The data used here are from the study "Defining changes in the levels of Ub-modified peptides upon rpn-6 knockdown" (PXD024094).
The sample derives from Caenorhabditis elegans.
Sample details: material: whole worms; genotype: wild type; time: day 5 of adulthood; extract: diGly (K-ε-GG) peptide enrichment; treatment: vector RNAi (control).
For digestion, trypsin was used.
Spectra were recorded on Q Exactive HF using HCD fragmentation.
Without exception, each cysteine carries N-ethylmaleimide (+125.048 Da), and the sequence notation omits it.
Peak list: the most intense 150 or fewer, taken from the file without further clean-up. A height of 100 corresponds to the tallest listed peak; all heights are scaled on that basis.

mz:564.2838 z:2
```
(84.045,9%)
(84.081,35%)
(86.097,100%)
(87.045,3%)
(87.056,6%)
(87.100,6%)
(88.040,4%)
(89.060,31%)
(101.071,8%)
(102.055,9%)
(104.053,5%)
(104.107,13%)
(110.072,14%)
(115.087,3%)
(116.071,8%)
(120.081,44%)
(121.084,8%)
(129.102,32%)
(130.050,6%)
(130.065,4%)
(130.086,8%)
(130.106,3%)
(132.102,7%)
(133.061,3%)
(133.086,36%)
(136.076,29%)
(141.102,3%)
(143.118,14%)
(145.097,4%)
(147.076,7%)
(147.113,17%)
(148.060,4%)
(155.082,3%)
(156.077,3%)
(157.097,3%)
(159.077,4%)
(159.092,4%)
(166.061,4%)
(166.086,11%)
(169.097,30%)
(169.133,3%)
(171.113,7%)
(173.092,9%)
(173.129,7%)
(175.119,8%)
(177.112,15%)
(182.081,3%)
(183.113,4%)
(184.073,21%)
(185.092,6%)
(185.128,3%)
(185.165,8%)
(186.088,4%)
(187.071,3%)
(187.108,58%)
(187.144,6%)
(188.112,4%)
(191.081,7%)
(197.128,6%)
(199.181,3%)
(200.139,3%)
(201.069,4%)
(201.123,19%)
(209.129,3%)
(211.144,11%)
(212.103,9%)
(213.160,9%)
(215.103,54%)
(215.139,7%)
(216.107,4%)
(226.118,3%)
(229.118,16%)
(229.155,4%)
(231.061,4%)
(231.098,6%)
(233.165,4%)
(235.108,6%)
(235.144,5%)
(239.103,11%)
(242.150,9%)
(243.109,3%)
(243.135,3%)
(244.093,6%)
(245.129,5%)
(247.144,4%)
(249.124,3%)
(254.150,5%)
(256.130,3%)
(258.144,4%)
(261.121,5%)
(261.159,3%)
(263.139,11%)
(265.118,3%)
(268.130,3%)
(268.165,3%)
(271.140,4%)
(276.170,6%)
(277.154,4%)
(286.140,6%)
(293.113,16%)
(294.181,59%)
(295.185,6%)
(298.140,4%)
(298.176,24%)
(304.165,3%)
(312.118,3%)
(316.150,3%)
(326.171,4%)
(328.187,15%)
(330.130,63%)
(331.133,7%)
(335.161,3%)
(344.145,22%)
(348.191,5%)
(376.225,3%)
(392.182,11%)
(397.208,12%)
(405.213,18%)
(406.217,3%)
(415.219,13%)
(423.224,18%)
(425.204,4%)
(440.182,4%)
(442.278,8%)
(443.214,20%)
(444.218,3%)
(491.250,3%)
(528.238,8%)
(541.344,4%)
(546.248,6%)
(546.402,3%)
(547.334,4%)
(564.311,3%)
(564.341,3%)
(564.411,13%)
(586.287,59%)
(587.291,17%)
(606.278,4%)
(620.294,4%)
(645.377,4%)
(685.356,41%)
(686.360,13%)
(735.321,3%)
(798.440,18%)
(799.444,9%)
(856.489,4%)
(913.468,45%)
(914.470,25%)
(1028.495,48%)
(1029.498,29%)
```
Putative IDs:
  VDDLVYEFK [confident, 99%]
Modified residues: none
Chemical formula: C53H78N10O17
Theoretical neutral mass: 1126.5546 Da
Precursor error: -1.4 ppm
Explained intensity: 64%
Bond coverage: 8 of 8
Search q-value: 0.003
Species: Caenorhabditis elegans
Stretches of unproven order: none
Identified fragments:
ion	m/z
immonium E-H2O	84.045
immonium K-NH3	84.081
immonium L/I	86.097
immonium L/I isotope	87.100
immonium D	88.040
immonium E	102.055
immonium F	120.081
immonium F isotope	121.084
y1-H2O	129.102
y1-NH3	130.086
immonium Y	136.076
y1	147.113
LV-CO internal	185.165
a2	187.108
a2 isotope	188.112
DL-CO internal	201.123
LV internal	213.160
b2	215.103
b2 isotope	216.107
DL internal	229.118
DD internal	231.061
VY-CO internal	235.144
VY internal	263.139
YE-CO internal	265.118
y2-H2O	276.170
y2-NH3	277.154
YE internal	293.113
y2	294.181
y2 isotope	295.185
b3-H2O	312.118
DLV internal	328.187
b3	330.130
b3 isotope	331.133
DDL internal	344.145
LVY internal	376.225
VYE internal	392.182
y3-H2O	405.213
y3-H2O isotope	406.217
a4	415.219
y3	423.224
b4-H2O	425.204
YEF internal	440.182
b4	443.214
b4 isotope	444.218
DLVY internal	491.250
y4	586.287
y4 isotope	587.291
y5	685.356
y5 isotope	686.360
y6	798.440
y6 isotope	799.444
y7	913.468
y7 isotope	914.470
y8	1028.495
y8 isotope	1029.498